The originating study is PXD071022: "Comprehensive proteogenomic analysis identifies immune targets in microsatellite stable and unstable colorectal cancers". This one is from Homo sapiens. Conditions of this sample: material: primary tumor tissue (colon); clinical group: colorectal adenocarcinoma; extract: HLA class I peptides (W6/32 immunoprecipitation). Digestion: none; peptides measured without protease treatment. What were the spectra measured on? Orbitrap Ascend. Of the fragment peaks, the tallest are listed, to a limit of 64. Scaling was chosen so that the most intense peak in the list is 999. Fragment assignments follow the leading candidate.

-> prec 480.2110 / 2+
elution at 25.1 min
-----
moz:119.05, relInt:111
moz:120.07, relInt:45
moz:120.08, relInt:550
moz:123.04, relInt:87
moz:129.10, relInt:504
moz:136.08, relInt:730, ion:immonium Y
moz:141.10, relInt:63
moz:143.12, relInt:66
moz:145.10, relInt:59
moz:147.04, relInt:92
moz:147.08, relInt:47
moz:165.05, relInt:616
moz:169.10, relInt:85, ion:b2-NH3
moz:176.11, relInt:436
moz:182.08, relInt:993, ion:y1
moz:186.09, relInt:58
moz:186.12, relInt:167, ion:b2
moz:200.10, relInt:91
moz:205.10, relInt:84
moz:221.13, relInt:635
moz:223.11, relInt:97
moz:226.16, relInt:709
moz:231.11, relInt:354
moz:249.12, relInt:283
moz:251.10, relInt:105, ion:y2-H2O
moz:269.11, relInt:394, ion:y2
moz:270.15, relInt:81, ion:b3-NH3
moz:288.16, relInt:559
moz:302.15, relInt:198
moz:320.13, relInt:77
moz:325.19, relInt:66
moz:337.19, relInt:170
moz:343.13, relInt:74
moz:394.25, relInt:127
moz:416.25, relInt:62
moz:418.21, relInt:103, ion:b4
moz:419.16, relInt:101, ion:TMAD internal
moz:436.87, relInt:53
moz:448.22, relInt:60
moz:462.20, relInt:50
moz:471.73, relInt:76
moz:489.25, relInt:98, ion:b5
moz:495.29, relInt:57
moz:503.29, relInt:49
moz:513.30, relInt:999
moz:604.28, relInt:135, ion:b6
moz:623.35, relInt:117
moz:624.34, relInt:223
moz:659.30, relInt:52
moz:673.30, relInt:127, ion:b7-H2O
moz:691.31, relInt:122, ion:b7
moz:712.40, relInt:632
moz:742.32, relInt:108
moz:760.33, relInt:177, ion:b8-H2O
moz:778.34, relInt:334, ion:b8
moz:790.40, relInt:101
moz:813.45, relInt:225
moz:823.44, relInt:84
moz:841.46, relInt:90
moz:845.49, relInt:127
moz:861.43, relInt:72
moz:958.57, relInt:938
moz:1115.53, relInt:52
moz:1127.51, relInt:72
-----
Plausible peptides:
  GKTMADSSY (99%)
Modifications: none
Theoretical neutral mass: 958.4066 Da
Precursor mass error: +0.9 ppm
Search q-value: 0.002
Order not fixed by the main ion series: G1-K2, T3-M4